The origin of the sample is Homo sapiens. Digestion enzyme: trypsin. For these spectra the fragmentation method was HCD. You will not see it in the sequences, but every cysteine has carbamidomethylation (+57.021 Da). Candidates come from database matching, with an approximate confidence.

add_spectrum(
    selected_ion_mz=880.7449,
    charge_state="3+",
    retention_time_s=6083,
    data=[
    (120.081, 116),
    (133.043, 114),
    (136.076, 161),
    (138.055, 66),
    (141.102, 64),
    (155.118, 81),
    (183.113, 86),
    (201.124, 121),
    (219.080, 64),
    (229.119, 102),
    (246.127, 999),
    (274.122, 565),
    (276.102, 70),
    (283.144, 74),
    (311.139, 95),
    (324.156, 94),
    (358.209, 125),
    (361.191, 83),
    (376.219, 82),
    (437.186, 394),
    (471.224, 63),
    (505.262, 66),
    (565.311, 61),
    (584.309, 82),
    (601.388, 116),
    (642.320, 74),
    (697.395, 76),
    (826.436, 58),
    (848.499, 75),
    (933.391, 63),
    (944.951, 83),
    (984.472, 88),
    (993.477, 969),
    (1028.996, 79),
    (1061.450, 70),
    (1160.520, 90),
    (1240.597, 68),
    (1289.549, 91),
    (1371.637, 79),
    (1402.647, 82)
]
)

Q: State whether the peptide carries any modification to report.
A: Nope.

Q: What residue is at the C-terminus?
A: K (lysine).

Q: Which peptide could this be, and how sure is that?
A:
1. CLYFAPPEFLLEVQCMHETQK | firm, 99%

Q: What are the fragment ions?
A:
120.081,imm F
133.043,a1
136.076,imm Y
201.124,int(EV-CO)
229.119,int(EV)
246.127,a2
274.122,b2
283.144,int(YF-CO)
311.139,int(YF)
324.156,int(PPE)
358.209,y3-H2O
376.219,y3
437.186,b3
471.224,int(PPEF)
505.262,y4
584.309,int(PPEFL)
642.320,y5
697.395,int(PPEFLL)
933.391,y7
944.951,y15^2
984.472,y16-H2O^2
993.477,y16^2
1028.996,y17^2
1061.450,y8
1160.520,y9
1240.597,y20^2
1402.647,y11

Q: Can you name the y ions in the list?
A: y3, y4, y5, y7, y8, y9, y11, y15, y16, y17 and y20.